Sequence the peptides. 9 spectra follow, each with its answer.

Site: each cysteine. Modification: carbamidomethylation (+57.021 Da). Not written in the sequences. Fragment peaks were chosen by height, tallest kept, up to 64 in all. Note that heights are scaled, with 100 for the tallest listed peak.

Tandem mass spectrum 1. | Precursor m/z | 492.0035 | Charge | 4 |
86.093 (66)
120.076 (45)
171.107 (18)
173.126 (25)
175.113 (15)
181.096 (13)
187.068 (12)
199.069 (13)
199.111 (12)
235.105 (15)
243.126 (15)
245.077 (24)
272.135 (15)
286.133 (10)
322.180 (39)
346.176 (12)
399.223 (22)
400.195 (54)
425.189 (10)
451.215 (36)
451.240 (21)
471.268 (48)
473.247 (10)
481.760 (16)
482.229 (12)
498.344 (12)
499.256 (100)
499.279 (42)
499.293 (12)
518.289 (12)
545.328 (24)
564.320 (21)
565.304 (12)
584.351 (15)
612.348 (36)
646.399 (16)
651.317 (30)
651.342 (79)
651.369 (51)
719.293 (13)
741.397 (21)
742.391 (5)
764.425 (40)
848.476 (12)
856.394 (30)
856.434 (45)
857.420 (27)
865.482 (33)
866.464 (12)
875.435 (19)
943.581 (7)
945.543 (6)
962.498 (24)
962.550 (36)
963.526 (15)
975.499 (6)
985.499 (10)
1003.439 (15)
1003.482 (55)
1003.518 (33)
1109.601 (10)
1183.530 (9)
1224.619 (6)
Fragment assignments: y4 = 564.320, y5 = 651.342, y6 = 764.425, y7 = 865.482, y8 = 962.550, y8^2 = 481.760, y9 = 1109.601, y10 = 1224.619, b2 = 272.135, b3 = 400.195, b4 = 499.256, b5 = 612.348, b6 = 741.397, b8 = 1003.482, y8-17^2 = 473.247, b4-17 = 482.229, a4 = 471.268, a5 = 584.351, internal FPT = 346.176, internal PTIS = 399.223
Plausible peptides:
  DRQVLEDFPTISLEFR: 99%
Taxon: Homo sapiens | Observed mass: 1963.985 Da

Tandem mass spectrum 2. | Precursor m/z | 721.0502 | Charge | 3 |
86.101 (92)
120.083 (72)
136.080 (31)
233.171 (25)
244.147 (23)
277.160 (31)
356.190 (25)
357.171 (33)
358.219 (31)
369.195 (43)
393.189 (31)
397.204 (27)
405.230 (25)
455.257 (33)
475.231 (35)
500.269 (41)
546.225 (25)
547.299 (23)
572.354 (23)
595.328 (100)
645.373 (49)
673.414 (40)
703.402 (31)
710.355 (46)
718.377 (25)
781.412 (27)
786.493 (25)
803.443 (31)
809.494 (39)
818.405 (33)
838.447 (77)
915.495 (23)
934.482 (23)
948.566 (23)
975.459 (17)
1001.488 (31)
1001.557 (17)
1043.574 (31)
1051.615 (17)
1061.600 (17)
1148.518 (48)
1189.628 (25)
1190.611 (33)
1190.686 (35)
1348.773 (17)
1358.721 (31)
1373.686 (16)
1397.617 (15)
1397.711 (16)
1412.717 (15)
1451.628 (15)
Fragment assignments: y7 = 781.412, y8 = 838.447, y9 = 1001.488, y12 = 1358.721, b3 = 357.171, b7 = 803.443, y2-17 = 277.160, internal PLF = 358.219, F immonium = 120.083
Plausible peptides:
  QLDYLGIPLFYGSGLTEFK: 90%
Taxon: Homo sapiens | Observed mass: 2160.129 Da

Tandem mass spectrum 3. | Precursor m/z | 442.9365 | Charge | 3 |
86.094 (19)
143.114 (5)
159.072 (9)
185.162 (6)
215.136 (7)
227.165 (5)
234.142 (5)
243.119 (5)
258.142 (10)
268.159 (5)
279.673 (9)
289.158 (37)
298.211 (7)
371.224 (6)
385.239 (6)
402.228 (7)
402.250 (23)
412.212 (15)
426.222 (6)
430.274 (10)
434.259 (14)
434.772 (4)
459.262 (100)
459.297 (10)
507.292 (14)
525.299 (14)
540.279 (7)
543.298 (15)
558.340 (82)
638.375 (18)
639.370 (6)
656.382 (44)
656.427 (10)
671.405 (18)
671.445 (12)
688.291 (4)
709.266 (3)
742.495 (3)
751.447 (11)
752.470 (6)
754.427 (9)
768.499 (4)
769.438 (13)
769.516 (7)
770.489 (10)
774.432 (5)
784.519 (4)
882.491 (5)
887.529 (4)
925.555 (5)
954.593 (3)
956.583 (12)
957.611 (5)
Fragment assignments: y3 = 289.158, y4 = 402.250, y5 = 459.262, y6 = 558.340, y6^2 = 279.673, y7 = 671.405, y8 = 784.519, y10 = 956.583, b2 = 159.072, b3 = 258.142, b4 = 371.224, b7 = 656.382, b10 = 925.555, b6-18 = 525.299, b7-18 = 638.375, internal LT = 215.136, internal ALI = 298.211, internal AVLT = 385.239, L/I immonium = 86.094
Plausible peptides:
  SAVLTALIVGLGGR: 99%
Taxon: Homo sapiens | Observed mass: 1325.788 Da

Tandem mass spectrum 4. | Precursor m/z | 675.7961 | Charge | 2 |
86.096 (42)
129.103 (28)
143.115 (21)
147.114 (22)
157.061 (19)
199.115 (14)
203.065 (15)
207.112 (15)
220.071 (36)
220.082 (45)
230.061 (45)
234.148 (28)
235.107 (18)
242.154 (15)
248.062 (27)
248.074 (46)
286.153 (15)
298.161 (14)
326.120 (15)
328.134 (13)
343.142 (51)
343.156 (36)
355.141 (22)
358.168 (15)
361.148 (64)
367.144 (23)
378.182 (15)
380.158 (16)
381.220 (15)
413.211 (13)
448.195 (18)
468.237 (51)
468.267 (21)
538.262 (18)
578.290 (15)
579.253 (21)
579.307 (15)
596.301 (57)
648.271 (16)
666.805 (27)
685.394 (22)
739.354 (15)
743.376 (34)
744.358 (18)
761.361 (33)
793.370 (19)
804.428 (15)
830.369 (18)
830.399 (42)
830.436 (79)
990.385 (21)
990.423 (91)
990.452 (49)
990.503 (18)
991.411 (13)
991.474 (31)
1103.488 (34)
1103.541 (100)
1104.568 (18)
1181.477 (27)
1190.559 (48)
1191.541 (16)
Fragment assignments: y1 = 147.114, y2 = 234.148, y3 = 381.220, y4 = 468.237, y5 = 596.301, y6 = 743.376, y7 = 830.399, y8 = 990.423, y9 = 1103.541, y10 = 1190.559, b2 = 248.074, b3 = 361.148, y1-18 = 129.103, y5-18 = 578.290, b2-18 = 230.061, b3-18 = 343.142, prec-18^2 = 666.805, L/I immonium = 86.096
Plausible peptides:
  CSLCSFQSFSK: 99%
Taxon: Homo sapiens | Observed mass: 1349.578 Da

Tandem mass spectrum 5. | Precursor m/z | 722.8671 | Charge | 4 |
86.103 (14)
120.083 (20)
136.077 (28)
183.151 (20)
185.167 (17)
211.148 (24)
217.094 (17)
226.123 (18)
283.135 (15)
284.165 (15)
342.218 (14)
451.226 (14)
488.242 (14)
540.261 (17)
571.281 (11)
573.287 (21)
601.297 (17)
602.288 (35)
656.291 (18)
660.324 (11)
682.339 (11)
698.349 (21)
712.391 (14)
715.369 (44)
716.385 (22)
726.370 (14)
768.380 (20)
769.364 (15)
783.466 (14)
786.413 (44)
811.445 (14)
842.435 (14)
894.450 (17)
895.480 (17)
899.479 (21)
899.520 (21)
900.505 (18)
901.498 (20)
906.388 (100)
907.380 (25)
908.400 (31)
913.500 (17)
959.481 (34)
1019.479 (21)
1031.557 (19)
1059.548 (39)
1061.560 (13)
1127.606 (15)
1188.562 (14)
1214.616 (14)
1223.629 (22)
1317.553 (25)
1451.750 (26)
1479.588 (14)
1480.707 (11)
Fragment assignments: y4 = 488.242, y5 = 602.288, y6 = 715.369, y7 = 786.413, y8 = 899.479, b5 = 601.297, b6 = 698.349, b7 = 811.445, b9 = 1059.548, y13-18^2 = 768.380, a9 = 1031.557, internal PQWQ = 540.261, F immonium = 120.083, Y immonium = 136.077
Plausible peptides:
  SDRIEPLTFYLDPQWQLALNPSER: 90%
Taxon: Homo sapiens | Observed mass: 2887.439 Da

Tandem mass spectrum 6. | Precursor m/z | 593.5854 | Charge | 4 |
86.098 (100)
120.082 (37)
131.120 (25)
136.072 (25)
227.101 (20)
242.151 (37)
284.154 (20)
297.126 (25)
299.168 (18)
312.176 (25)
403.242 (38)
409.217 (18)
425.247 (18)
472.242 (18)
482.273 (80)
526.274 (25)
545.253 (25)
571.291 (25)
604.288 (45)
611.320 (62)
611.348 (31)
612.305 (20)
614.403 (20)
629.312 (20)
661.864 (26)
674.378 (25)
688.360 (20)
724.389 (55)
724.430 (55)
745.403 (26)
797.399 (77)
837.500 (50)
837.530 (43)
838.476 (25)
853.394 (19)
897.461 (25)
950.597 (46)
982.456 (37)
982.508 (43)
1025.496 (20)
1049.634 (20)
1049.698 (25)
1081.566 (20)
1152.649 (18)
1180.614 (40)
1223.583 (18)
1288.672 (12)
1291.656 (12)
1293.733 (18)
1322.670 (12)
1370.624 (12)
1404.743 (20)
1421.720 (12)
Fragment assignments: y2 = 312.176, y4 = 482.273, y5 = 611.320, y7 = 837.500, y9 = 1049.634, b2 = 242.151, b3 = 299.168, b11 = 1223.583, b11^2 = 612.305, b12 = 1322.670, b13 = 1421.720, b4-18 = 409.217, L/I immonium = 86.098
Plausible peptides:
  LQGQPLRDGEEVVLLLEGIHR: 90%
Taxon: Homo sapiens | Observed mass: 2370.312 Da

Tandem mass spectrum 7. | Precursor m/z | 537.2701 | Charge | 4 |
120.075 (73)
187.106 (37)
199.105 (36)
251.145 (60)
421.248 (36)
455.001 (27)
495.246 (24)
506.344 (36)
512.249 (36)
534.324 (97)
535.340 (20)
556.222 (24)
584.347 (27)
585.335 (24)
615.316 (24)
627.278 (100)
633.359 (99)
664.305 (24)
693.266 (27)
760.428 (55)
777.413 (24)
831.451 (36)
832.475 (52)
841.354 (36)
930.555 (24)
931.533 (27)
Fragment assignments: y4 = 512.249, y5 = 627.278, y7 = 841.354, b2 = 251.145, b4 = 421.248, b5 = 534.324, b7 = 760.428, b8 = 831.451, b9 = 930.555, a5 = 506.344
Plausible peptides:
  LHLGIPEAVFVEDVDSFMK: 90%
Taxon: Homo sapiens | Observed mass: 2145.051 Da

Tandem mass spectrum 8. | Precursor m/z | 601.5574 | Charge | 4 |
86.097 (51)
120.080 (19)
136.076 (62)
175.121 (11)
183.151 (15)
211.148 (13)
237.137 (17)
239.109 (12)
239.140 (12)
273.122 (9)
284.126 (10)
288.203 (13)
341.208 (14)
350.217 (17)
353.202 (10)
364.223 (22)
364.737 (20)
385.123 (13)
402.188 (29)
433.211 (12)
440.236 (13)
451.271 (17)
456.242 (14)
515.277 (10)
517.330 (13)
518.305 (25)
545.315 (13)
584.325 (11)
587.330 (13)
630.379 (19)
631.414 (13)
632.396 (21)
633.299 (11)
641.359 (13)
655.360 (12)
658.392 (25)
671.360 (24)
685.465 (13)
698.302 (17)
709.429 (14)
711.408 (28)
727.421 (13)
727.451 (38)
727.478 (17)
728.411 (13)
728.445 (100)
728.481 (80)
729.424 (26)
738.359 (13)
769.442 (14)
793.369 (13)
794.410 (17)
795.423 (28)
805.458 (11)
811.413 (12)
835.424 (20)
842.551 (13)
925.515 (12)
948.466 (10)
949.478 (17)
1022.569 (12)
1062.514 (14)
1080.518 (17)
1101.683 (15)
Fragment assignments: y1 = 175.121, y4 = 545.315, y5 = 658.392, y6 = 805.458, y8 = 1080.518, b2 = 237.137, b3 = 350.217, b4 = 451.271, y5-17 = 641.359, y8-18 = 1062.514, y12-17^2 = 738.359, b7-18 = 794.410, L/I immonium = 86.097, F immonium = 120.080, Y immonium = 136.076
Plausible peptides:
  VHLTPYTVDSPICDFLELQR: 90%
Taxon: Homo sapiens | Observed mass: 2402.200 Da

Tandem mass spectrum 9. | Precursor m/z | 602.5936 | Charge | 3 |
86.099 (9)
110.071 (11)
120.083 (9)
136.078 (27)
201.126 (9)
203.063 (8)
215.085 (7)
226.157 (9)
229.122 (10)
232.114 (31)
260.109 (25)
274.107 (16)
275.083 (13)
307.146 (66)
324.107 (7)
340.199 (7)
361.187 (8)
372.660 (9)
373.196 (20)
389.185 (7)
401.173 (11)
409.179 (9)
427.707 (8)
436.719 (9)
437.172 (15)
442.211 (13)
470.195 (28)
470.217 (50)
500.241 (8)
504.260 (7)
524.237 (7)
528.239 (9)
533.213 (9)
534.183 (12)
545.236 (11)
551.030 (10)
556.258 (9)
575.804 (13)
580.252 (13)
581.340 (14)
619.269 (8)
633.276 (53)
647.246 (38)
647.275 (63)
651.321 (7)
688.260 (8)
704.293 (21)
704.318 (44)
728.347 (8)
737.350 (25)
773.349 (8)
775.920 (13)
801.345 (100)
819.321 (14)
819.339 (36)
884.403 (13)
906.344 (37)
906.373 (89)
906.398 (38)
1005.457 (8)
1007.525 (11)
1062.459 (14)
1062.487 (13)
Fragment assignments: y2 = 307.146, y3 = 470.217, y4 = 633.276, y5 = 704.318, y6 = 819.339, y7 = 906.373, y8 = 1005.457, y9 = 1062.459, y10^2 = 580.252, b2 = 260.109, b3 = 373.196, b4 = 533.213, b6 = 647.275, b8 = 801.345, y6-18^2 = 401.173, a2 = 232.114, a8 = 773.349, internal SDA = 274.107, internal CGG = 275.083, internal SDAY = 437.172, L/I immonium = 86.099, Y immonium = 136.078
Plausible peptides:
  CVICGGPGVSDAYYCK: 99%
Taxon: Homo sapiens | Observed mass: 1804.759 Da

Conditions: This one is from Homo sapiens. Enzyme used for proteolysis: trypsin. The experiment used TripleTOF 5600 as its mass spectrometer.